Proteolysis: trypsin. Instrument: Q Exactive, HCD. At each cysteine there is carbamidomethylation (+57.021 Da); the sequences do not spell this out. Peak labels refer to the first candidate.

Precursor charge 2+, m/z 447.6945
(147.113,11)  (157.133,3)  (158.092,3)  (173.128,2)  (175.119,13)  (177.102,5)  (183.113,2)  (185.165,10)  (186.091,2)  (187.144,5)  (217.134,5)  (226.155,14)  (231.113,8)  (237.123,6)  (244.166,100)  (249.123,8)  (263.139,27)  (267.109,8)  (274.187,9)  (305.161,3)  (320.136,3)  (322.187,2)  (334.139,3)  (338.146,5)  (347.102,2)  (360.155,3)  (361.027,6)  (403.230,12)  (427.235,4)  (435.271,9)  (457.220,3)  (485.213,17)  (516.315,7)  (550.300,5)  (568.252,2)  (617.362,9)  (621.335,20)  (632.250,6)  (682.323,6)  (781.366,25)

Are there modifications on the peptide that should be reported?
Yes. Modification(s): oxidation on M5.

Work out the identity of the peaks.
y2 263.139; b2 267.109; b3 338.146; b4 485.213; b5 632.250; b3-18 320.136; b5-64 568.252; a4 457.220

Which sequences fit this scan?
  HEAFM[+15.9949]PF [95%]

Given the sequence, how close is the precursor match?
The calculated m/z equals 447.6944; accordingly, the error equals +0.3 ppm.

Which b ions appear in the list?
b2, b3, b4 and b5.

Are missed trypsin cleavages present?
None present.

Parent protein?
Cytochrome P450 2D26 (Cyp2d26, P10634), residues 433 to 439 (other genes whose proteins hold it: 7).